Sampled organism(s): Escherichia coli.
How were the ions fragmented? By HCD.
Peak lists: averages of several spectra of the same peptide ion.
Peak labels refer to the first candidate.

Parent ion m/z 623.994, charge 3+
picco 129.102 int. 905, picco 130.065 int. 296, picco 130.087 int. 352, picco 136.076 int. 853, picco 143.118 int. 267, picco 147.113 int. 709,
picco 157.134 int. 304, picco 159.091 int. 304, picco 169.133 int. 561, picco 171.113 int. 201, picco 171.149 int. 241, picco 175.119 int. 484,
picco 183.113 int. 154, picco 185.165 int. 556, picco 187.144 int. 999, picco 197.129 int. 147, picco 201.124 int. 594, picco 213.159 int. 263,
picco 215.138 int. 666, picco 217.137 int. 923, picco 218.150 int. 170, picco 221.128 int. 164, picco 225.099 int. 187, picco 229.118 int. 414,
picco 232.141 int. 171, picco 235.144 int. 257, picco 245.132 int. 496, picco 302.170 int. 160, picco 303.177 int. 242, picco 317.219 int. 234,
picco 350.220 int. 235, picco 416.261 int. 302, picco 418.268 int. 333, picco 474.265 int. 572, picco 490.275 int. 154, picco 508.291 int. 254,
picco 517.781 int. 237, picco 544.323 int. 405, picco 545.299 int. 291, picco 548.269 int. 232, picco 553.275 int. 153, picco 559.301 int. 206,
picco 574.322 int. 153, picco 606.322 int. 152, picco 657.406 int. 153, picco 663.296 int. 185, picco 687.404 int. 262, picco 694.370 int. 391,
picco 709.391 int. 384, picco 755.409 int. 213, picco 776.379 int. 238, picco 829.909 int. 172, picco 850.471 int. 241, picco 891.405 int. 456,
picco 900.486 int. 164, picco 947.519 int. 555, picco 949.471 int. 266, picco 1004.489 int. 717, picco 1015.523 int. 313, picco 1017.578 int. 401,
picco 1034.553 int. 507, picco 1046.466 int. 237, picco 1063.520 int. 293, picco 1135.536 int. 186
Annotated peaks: 175.119 (y1 +R), 232.141 (y2 +G), 303.177 (y3 +A), 416.261 (y4 +L), 544.323 (y5 +Q), 657.406 (y6 +L), 900.486 (y9 +GDA), 1015.523 (y10 +D), 183.113 (b2-NH3)
Putative peptide: KADVN(deam)QVVDGDALQLAGR
Confidence in the match: high, 90%
Modifications: deamidation on N5; Elemental formula: C78H132N24O29; Calculated mass: 1868.9592 Da; Intensity explained: 11%; Backbone bonds with an ion: 8 of 17; From protein: tRNA pseudouridine synthase D (truD, Q57261); Residues: 213-230; Species: Escherichia coli; Stretches of unproven order: K1-V8, G10-A12